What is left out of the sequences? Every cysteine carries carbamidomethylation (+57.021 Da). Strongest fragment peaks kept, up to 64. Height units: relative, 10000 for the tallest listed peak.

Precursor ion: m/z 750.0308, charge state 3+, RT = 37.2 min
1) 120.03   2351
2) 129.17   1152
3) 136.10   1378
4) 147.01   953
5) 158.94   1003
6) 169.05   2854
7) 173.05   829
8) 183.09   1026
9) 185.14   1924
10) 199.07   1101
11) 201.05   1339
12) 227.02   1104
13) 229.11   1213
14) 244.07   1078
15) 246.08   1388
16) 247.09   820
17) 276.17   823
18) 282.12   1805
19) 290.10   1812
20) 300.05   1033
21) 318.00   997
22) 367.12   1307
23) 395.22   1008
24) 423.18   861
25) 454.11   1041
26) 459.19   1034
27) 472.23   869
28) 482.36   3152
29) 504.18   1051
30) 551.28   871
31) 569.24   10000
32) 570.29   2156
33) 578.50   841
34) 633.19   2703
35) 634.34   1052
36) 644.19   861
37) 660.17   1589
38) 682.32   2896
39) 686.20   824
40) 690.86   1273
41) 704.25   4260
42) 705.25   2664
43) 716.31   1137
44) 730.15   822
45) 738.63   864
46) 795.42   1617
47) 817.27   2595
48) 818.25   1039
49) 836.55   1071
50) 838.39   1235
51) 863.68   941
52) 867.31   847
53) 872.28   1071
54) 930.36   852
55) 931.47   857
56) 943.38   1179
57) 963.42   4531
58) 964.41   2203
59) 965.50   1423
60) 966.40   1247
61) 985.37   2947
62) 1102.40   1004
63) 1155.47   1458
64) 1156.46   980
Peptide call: MWEEVDKDLGDLLAEVETR (prob. 0.99)
Formula: C97H154N24O35S; Precursor mass error: -1.0 ppm; Backbone bonds with an ion: 9 of 18; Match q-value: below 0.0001; Protein: Ciz1 zinc finger protein, isoform A (Ciz1, Q9VT61); Protein positions: 774-792; Order not fixed by the main ion series: M1-W2, E3-D6, K7-L9, G10-D11, V16-E17, T18-R19
Assigned peaks:
y2	276.17
y4	504.18
y5	633.19
y6	704.25
y7	817.27
y8	930.36
y10	1102.40
y13++	730.15
b2	318.00
b11++	660.17
b12++	716.31
y6-H2O	686.20
b2-H2O	300.05
a2	290.10
imm(W)	158.94
y5 isotope	634.34
y7 isotope	818.25

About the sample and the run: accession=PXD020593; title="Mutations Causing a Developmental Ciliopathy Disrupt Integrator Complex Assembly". Organisms in this study: Drosophila melanogaster and Homo sapiens. Recorded for this sample: strain: S2. Digestion was done with trypsin. Instrument of acquisition: Orbitrap Fusion. Low-resolution MS/MS; allow 0.5 m/z on fragment masses.